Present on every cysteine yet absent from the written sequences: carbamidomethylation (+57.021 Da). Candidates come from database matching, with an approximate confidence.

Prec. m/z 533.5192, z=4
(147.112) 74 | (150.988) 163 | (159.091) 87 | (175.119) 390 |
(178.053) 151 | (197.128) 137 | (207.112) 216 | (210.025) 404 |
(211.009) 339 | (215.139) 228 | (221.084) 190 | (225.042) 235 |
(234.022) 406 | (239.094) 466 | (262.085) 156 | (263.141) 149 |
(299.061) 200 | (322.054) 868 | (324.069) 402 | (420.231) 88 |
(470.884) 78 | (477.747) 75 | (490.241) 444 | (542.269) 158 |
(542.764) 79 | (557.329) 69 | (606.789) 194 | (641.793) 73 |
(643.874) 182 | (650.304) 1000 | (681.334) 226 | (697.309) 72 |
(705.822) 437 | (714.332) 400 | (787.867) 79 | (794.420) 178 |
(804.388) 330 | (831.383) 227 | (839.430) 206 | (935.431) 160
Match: VKELSFQSEEDRKNHER
Confidence: 99%
PTMs: none; Theoretical neutral mass: 2130.0454 Da; Error: +1.1 ppm; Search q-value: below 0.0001; Neutral mass: 2130.048 Da; Stretches of unproven order: V1-L4, R12-E16
Peaks accounted for: y1 (175.12), y6++ (420.23), y7++ (477.75), y8++ (542.27), b5 (557.33), y9++ (606.79), y10-NH3++ (641.79), y10++ (650.30), y11-NH3++ (705.82), y11++ (714.33), y12++ (787.87), y13++ (831.38)

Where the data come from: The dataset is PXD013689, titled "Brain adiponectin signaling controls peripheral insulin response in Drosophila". Taxonomy: Drosophila melanogaster. Sample conditions: material: whole larvae lysate; extract: anti-Myc immunoprecipitation. Digest: trypsin. The mass spectrometer used for acquisition was Q Exactive.